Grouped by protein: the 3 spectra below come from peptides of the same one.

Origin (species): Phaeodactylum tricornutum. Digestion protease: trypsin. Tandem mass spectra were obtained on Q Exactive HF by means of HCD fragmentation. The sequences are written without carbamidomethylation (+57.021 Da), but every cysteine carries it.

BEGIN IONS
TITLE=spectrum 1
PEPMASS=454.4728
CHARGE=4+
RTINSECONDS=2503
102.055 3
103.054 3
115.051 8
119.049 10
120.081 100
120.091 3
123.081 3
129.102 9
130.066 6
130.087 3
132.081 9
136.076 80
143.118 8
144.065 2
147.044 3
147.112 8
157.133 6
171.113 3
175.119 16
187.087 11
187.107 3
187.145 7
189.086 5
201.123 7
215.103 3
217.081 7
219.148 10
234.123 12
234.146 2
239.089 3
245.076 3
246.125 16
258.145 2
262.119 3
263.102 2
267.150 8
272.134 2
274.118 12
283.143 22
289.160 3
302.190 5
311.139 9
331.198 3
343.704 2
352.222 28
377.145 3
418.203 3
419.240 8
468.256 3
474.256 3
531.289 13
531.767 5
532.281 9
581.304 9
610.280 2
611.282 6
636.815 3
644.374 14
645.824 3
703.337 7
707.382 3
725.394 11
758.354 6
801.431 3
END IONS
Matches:
1) YFVDEVDEDKRPFR 99%
Peak assignments: y1 = 175.119, y3 = 419.240, y5++ = 352.222, y7++ = 474.256, y8++ = 531.767, y9++ = 581.304, y10++ = 645.824, y11++ = 703.337, b2 = 311.139, y5-NH3++ = 343.704, y6-NH3 = 801.431, y10-H2O++ = 636.815, a2 = 283.143, int. VD-CO = 187.107, int. VD = 215.103, int. DE-CO = 217.081, int. DE = 245.076, E immonium = 102.055, F immonium = 120.081, Y immonium = 136.076

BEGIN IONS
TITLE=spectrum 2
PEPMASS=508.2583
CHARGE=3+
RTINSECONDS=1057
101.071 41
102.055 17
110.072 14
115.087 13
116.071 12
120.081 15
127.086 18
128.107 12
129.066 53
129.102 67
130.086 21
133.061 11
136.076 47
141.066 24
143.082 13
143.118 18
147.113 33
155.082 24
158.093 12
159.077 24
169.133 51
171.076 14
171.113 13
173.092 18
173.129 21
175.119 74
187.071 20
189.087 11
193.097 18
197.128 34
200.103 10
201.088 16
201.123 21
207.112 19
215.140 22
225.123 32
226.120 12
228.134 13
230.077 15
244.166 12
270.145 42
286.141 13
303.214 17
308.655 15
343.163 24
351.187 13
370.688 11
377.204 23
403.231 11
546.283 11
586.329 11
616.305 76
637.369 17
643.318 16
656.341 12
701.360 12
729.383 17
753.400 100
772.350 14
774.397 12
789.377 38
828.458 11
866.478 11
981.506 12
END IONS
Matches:
1) GAADGGLDIPHSEKR 99%
Peak assignments: y1 = 175.119, y2 = 303.214, y5 = 656.341, y6 = 753.400, y6++ = 377.204, y7 = 866.478, y8 = 981.506, b2 = 129.066, b3 = 200.103, y1-NH3 = 158.093, a2 = 101.071, int. GGL = 228.134, int. DGG = 230.077, int. GLD = 286.141, int. DGGL = 343.163, E immonium = 102.055, H immonium = 110.072

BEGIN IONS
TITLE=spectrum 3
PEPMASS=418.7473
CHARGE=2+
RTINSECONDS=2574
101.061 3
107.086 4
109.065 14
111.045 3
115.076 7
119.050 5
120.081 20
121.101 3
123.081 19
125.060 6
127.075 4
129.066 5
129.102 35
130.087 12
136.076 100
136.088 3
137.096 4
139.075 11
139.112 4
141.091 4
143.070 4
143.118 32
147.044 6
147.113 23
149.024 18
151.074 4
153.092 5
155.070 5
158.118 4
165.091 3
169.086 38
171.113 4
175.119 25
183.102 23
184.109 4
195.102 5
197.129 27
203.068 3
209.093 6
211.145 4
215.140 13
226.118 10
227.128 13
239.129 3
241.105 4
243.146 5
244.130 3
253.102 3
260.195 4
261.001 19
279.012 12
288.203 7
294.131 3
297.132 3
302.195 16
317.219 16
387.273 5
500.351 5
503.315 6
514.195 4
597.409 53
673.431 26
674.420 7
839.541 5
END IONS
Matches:
1) YGLSVGLK 98%
Peak assignments: y1 = 147.113, y2 = 260.195, y3 = 317.219, y5 = 503.315, y7 = 673.431, y1-H2O = 129.102, y1-NH3 = 130.087, int. SVG-H2O = 226.118, int. SVG = 244.130, Y immonium = 136.076

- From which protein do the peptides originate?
  Large ribosomal subunit protein uL18 C-terminal eukaryotes domain-containing protein (PTTT1_LOCUS2792, A0A8J9RYD6).

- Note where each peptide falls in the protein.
  YGLSVGLK (85-92), YFVDEVDEDKRPFR (138-151), GAADGGLDIPHSEKR (173-187).

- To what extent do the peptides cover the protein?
  12% coverage, from 37 of 304 residues.